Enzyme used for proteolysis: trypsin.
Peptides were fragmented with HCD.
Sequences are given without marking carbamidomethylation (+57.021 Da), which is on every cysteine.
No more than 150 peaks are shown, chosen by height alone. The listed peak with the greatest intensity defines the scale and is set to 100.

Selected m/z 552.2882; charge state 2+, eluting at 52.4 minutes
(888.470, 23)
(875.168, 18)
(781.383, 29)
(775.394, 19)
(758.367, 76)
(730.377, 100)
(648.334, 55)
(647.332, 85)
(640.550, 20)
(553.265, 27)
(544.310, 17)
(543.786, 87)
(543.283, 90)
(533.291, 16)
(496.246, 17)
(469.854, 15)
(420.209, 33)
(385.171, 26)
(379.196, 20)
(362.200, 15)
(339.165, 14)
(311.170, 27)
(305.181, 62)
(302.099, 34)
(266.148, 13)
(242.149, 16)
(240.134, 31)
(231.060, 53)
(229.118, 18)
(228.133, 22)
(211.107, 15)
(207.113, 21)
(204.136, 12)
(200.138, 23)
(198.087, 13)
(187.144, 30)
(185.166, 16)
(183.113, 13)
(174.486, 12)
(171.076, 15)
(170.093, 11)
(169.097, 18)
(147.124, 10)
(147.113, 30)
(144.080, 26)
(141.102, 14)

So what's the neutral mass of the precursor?
The expression (m/z − 1.00728) × 2 evaluates to 1102.562 Da.

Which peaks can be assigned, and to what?
147.113,y1 +K
305.181,y3 +SA
420.209,y4 +D
533.291,y5 +L
647.332,y6 +N
775.394,y7 +Q
888.470,y8 +L
200.138,y2-H2O
758.367,y7-NH3
379.196,y7-H2O^2+
198.087,b2-H2O
311.170,b3-H2O
781.383,b7-H2O
543.283,p-H2O^2+
228.133,internal NL
229.118,internal LD
242.149,internal LQ
543.786,p-H2O^2+ 13C
648.334,y6 13C

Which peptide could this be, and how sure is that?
{"QSLQNLDSAK": "99%"}